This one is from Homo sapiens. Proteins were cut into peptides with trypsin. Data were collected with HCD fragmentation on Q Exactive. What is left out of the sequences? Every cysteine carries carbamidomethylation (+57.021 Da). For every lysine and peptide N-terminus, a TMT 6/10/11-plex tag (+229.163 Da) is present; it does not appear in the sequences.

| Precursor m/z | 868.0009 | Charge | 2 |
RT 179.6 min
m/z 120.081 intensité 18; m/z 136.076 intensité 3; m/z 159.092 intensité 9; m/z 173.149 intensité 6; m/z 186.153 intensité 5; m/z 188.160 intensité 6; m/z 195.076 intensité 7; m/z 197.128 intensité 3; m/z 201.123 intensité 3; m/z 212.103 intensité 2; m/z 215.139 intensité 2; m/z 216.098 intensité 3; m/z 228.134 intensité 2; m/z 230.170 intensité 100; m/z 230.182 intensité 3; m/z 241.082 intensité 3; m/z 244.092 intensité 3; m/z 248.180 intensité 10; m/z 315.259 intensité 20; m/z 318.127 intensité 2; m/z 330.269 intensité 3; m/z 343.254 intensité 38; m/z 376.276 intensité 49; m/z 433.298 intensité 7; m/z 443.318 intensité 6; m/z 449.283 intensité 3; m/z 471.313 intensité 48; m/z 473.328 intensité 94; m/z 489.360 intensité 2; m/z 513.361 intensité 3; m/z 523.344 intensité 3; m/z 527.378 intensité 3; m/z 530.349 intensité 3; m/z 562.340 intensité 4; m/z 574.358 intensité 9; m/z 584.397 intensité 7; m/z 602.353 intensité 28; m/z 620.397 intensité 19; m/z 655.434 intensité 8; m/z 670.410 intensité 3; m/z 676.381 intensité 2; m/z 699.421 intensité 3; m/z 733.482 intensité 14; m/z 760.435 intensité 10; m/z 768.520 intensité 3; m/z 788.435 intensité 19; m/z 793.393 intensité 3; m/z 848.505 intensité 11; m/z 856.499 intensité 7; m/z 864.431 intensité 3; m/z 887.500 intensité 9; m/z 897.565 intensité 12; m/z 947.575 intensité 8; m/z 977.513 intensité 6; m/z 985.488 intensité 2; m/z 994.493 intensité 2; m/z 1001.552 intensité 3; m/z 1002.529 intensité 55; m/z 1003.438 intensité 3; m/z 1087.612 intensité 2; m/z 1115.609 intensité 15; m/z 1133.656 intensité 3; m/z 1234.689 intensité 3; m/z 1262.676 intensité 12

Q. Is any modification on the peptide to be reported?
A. No, nothing to report.

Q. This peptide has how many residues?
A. A total of 10 residues.

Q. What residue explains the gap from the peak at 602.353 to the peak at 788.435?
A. Here the gap is 186.082, a match for tryptophan (W) with its residue mass of 186.079.

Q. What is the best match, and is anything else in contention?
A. LQMWVDLFPK (99%)

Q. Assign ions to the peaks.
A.
376.276	y1+
473.328	y2+
620.397	y3+
733.482	y4+
848.505	y5+
947.575	y6+
1133.656	y7+
343.254	b1+
471.313	b2+
602.353	b3+
788.435	b4+
887.500	b5+
1002.529	b6+
1115.609	b7+
1262.676	b8+
315.259	a1+
443.318	a2+
574.358	a3+
760.435	a4+
1087.612	a7+
1234.689	a8+
318.127	int. MW
120.081	immonium F
159.092	immonium W
230.170	cleaved tag

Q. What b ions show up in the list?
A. b1, b2, b3, b4, b5, b6, b7 and b8.

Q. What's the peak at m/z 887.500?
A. It is b5+ at m/z 887.500: the first 5 residues (LQMWV), charge 1+.

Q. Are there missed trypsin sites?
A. No site was missed.

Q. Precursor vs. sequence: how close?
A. The calculated m/z is 868.0045, so the error is -4.1 ppm.